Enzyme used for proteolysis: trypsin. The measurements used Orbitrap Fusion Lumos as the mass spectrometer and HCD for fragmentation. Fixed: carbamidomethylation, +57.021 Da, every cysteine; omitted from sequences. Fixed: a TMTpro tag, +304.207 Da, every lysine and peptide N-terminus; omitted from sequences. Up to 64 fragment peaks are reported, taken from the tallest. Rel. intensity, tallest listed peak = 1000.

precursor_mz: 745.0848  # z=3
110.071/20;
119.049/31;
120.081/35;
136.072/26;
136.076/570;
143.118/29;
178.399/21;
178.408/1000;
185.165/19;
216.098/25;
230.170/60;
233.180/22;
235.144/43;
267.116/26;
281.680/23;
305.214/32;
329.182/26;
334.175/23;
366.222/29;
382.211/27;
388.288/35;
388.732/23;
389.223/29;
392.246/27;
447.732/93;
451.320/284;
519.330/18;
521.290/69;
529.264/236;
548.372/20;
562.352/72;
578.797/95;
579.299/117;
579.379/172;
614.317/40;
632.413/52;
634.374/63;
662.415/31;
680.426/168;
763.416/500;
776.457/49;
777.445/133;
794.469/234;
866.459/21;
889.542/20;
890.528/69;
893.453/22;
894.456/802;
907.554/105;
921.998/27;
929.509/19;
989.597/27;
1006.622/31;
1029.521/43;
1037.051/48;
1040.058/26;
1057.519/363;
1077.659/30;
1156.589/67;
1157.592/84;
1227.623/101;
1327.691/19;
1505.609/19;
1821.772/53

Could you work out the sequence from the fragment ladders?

Precursor m/z = 745.0848, charge = 3+, neutral mass = 2232.233 Da.

y fragments, read from the C-terminus, starting with one water and one proton (19.018):
y1 451.320: +432.302 = K(+304.21)
y2 579.379: +128.059 = Q
y3 680.426: +101.047 = T
y4 794.469: +114.043 = N
y5 907.554: +113.085 = L/I
y6 1006.622: +99.068 = V
y7 1077.659: +71.037 = A
Beyond the last y ion, up to the whole peptide (MH+): 1155.58 = a gap of unknown composition

The b-ion series, read from the N-terminus, with a start of 1.007 (one proton):
b2 521.290: +520.283 = a gap, perhaps D + T, or E + S, after taking off the terminal +304.21
b3 634.374: +113.084 = L/I
b4 763.416: +129.042 = E
b5 894.456: +131.040 = M
b6 1057.519: +163.063 = Y
b7 1156.589: +99.070 = V
b8 1227.623: +71.034 = A

The steps fix [520.283 Da]LEMYVAVLNTQK, where a mass stands for residues that they leave open. Each L may be isoleucine.

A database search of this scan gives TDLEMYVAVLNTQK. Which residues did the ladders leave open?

- (tmtpro)-TD: calculated 520.282, observed 520.283
Total: 2232.232 Da calculated, 2232.233 Da from the precursor.

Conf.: 0.99
Assigned peaks: 136.076 [immonium Y], 216.098 [int. NT], 281.680 [y2-NH3^2+], 305.214 [tag ion], 329.182 [int. LNT], 334.175 [int. YVA], 388.732 [y4-H2O^2+], 389.223 [y4-NH3^2+], 451.320 [y1], 521.290 [b2], 562.352 [y2-NH3], 579.379 [y2], 634.374 [b3], 662.415 [y3-H2O], 680.426 [y3], 763.416 [b4], 776.457 [y4-H2O], 777.445 [y4-NH3], 794.469 [y4], 866.459 [a5], 889.542 [y5-H2O], 890.528 [y5-NH3], 894.456 [b5], 907.554 [y5], 989.597 [y6-NH3], 1006.622 [y6], 1029.521 [a6], 1057.519 [b6], 1077.659 [y7], 1156.589 [b7], 1157.592 [b7 M+1], 1227.623 [b8]